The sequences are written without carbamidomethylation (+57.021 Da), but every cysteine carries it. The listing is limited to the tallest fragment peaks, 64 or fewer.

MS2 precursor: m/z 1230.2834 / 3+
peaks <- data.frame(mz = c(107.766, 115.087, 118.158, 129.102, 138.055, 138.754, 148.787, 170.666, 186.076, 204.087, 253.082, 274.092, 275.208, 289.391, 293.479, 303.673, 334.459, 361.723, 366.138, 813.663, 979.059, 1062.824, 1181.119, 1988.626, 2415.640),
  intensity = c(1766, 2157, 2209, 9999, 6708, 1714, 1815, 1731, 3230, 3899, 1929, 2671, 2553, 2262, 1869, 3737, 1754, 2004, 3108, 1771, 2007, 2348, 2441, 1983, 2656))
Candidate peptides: not identified
Measured neutral mass: 3687.828 Da

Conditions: Sampled organism(s): Homo sapiens. Conditions of this sample: material: cultured cells (cell line). The instrument used was Q Exactive HF.